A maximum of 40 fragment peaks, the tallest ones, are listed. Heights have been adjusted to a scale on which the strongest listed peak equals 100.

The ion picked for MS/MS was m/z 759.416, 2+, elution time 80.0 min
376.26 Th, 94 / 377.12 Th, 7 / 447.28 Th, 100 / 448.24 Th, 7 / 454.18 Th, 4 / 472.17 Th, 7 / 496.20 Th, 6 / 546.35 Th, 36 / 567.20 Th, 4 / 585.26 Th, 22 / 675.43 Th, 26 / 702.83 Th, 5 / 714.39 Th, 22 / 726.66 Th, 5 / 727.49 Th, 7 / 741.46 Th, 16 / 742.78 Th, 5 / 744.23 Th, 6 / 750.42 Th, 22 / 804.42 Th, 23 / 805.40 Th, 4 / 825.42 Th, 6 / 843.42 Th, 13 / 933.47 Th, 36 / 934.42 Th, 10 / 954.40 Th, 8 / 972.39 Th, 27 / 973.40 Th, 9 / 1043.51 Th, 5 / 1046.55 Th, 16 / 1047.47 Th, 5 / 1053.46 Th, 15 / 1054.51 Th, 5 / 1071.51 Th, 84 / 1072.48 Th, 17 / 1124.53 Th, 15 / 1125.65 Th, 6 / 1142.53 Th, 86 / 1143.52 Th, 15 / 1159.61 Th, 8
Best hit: ASAELIEEEVAK[+229.1629] [0.99]
Elemental formula: C63[13C]4H113N14[15N]O24
Monoisotopic mass: 1516.8187 Da
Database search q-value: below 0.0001
Protein: Histidine--tRNA ligase, cytoplasmic (HARS1, P12081)
Residues: 26-37
Species: Homo sapiens
Neutral mass: 1516.817 Da
Order not shown by the fragments: A1-E4
Annotated peaks:
376.26: y1+
377.12: y1+ isotope
447.28: y2+
448.24: y2+ isotope
454.18: b5-H2O+
472.17: b5+
546.35: y3+
567.20: b6-H2O+
585.26: b6+
675.43: y4+
714.39: b7+
750.42: precursor-H2O++
804.42: y5+
805.40: y5+ isotope
825.42: b8-H2O+
843.42: b8+
933.47: y6+
934.42: y6+ isotope
954.40: b9-H2O+
972.39: b9+
973.40: b9+ isotope
1043.51: a10+
1046.55: y7+
1047.47: y7+ isotope
1053.46: b10-H2O+
1071.51: b10+
1072.48: b10+ isotope
1124.53: b11-H2O+
1125.65: b11-H2O+ isotope
1142.53: b11+
1143.52: b11+ isotope
1159.61: y8+

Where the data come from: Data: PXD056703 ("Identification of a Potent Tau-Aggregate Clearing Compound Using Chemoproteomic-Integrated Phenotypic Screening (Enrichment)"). Taxonomy: Homo sapiens. The sample: strain: SH-SY5Y; material: cell lysate; extract: streptavidin enrichment of probe-labelled proteins. The peptides come from proteins digested with trypsin. Mass spectrometer: Orbitrap Fusion Lumos. Fragmentation method: CID. Fragment m/z values are accurate only to about 0.5.